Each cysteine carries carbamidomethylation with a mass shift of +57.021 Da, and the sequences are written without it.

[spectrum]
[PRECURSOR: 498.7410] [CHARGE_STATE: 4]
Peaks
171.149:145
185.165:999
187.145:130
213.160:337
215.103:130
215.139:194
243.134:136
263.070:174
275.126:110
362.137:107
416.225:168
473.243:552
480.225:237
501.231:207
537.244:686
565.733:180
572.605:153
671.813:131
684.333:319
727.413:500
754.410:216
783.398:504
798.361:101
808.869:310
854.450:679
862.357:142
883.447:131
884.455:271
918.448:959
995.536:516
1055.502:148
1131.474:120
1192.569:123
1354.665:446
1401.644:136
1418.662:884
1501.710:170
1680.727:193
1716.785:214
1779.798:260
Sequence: LVVDM[+15.9949]PEHHPGNLGGTM[+15.9949]R - almost certain
Formula: C83H134N26O27S2 | Theoretical neutral mass: 1990.9353 Da | Mass error: -0.2 ppm | Matched intensity: 57% | Bonds covered: 9 of 17 | Species: Trichoplusia ni | Order taken from the database: L1-V2, D4-M5, P6-E7, P10-N12, G15-R18
Peak labels: 480.225 is y4, 537.244 is y5 +G, 918.448 is y9, 1055.502 is y10 +H, 1192.569 is y11 +H, 1418.662 is y13 +PE, 1680.727 is y15 +DM[+15.9949], 1779.798 is y16 +V, 213.160 is b2 +LV, 671.813 is b12(2+), 416.225 is y4-CH4SO, 854.450 is y9-CH4SO, 1354.665 is y13-CH4SO, 1401.644 is y13-NH3, 185.165 is a2, 215.103 is internal VD, 263.070 is internal DM[+15.9949], 275.126 is internal HH, 362.137 is internal VDM[+15.9949]

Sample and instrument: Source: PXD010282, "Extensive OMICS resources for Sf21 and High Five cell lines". The study's record names Spodoptera frugiperda and Trichoplusia ni. Sample details: strain: High Five; material: cells; extract: tryptic peptides, high pH reversed-phase prefractionated; method: MaxQuant Andromeda peak list, HCD FTMS. Digestion enzyme: trypsin. Charge deconvolution was applied to those fragments whose charge was readable.